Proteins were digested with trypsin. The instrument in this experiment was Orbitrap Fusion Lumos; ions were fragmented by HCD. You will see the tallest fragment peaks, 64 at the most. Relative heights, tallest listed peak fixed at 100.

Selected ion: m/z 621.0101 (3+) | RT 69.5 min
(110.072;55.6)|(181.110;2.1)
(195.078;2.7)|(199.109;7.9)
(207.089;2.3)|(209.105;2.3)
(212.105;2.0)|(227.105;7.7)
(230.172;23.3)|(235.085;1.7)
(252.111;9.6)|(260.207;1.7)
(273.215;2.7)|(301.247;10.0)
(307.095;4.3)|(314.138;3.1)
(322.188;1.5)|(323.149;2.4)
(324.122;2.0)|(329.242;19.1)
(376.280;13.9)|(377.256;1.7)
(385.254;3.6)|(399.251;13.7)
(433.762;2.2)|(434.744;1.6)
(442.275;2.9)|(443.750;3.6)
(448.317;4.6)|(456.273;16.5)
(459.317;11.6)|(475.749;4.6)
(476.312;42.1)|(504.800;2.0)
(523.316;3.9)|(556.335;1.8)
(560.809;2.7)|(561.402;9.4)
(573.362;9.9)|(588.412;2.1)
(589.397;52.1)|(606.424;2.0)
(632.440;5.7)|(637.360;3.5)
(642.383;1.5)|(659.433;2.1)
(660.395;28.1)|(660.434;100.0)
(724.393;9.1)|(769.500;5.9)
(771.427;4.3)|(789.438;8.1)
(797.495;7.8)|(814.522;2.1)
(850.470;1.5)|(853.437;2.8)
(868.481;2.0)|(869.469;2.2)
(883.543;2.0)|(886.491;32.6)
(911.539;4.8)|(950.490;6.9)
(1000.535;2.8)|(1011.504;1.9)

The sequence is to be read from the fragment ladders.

With m/z 621.0101 and charge 3+, the precursor has a neutral mass of 1860.008 Da.

y ladder, read from the C-terminal end, beginning with water plus a proton (19.018):
y1 376.280: +357.262 = K(+229.16)
y2 523.316: +147.036 = M(+15.99)
y3 637.360: +114.044 = N
y4 724.393: +87.033 = S
y5 853.437: +129.044 = E
y6 950.490: +97.053 = P
End of the y ladder to MH+: 910.53 = a gap, not read here

b series, N-terminal end first, starting from the mass of a proton (1.007):
b1 329.242: +328.235 = V with the terminal +229.16
b2 476.312: +147.070 = F
b3 589.397: +113.085 = L/I
b4 660.434: +71.037 = A
b5 797.495: +137.061 = H
b6 911.539: +114.044 = N

Peptide: [TMT6plex]-VFIAHNPESNM[Oxidation]K[TMT6plex] | calculated mass: 1859.997 Da. The ladders do not distinguish L from I.

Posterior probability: 0.99
Fragment ions: 110.072 -> imm. H, 181.110 -> AH-CO internal, 199.109 -> PE-CO internal, 209.105 -> AH internal, 212.105 -> NP internal, 227.105 -> PE internal, 230.172 -> whole tag, 252.111 -> HN internal, 301.247 -> a1, 314.138 -> PES internal, 322.188 -> IAH internal, 323.149 -> AHN internal, 329.242 -> b1, 376.280 -> y1, 399.251 -> b5²⁺, 443.750 -> y6-CH4SO²⁺, 448.317 -> a2, 456.273 -> b6²⁺, 459.317 -> y2-CH4SO, 475.749 -> y6²⁺, 476.312 -> b2, 504.800 -> b7²⁺, 523.316 -> y2, 560.809 -> b8-NH3²⁺, 561.402 -> a3, 573.362 -> y3-CH4SO, 589.397 -> b3, 632.440 -> a4, 637.360 -> y3, 660.395 -> y4-CH4SO, 660.434 -> b4, 724.393 -> y4, 769.500 -> a5, 789.438 -> y5-CH4SO, 797.495 -> b5, 853.437 -> y5, 883.543 -> a6, 886.491 -> y6-CH4SO, 911.539 -> b6, 950.490 -> y6, 1000.535 -> y7-CH4SO